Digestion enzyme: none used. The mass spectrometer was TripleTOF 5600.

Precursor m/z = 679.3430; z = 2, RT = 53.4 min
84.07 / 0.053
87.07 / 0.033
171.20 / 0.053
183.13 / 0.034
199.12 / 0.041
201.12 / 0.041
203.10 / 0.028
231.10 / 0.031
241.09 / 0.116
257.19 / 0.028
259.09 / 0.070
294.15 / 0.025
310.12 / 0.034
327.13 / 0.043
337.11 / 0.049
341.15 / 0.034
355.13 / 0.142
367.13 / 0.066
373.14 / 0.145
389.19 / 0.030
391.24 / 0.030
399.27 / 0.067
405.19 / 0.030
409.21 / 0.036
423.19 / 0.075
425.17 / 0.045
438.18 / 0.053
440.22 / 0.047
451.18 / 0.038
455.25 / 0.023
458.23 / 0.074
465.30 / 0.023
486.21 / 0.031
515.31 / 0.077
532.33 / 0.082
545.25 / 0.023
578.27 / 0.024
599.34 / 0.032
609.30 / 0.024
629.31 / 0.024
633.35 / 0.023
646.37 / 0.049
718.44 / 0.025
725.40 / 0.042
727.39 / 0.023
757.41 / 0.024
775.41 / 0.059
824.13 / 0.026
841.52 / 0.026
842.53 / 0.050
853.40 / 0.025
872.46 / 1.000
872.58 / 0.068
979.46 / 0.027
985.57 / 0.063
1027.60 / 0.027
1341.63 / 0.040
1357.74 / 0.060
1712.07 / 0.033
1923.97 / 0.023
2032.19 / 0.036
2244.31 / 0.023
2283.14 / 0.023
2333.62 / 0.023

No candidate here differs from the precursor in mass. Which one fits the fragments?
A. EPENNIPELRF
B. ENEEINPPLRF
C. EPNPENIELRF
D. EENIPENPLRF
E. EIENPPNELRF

Option: D; peptide: EENIPENPLRF. The b and y ion matches total 0 for A, 2 for B, 1 for C, 7 for D and 3 for E.

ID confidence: very high, 99%
Fragment ions: 231.10 -> a2; 259.09 -> b2; 355.13 -> b3-H2O; 373.14 -> b3; 458.23 -> a4; 486.21 -> b4; 515.31 -> y4-NH3; 532.33 -> y4; 646.37 -> y5; 757.41 -> y6-H2O; 775.41 -> y6; 872.46 -> y7